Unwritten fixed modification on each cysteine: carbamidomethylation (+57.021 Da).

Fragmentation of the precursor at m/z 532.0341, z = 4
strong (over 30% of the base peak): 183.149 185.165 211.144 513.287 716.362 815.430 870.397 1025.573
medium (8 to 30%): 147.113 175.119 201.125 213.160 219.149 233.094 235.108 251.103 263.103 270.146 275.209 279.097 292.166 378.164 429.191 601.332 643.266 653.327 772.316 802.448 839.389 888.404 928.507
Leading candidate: LVQYHQMTVPLVDYYKK (almost certain, 99%)
Formula: C100H153N23O26S
Precursor error: -0.2 ppm
Bonds covered: 8 of 16
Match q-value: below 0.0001
Source protein: Adenylate kinase (let-754, P34346)
Residues whose order the peaks leave open: L1-V2, Q3-V9
Ions assigned: {"y1": 147.11, "internal PL-CO": 183.15, "a2": 185.17, "internal TV": 201.13, "internal PL": 211.14, "b2": 213.16, "internal MT": 233.09, "internal DY-CO": 251.10, "y2": 275.21, "internal DY": 279.10, "internal YK": 292.17, "internal VDY": 378.16, "internal QYH": 429.19, "y8 2+": 513.29, "y4": 601.33, "y5": 716.36, "y6": 815.43, "y7": 928.51, "y8": 1025.57}

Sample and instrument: Derived from Caenorhabditis elegans. Sample details: material: whole animals, neuronal proteins labelled by TurboID; genotype: pan-neuronal pkc-1(A160E) gain of function; pan-neuronal TurboID; time: young adult; extract: streptavidin-enriched proteins, total peptides. Protease for the digest: trypsin. Fragmentation was carried out by HCD, with Q Exactive HF as the instrument.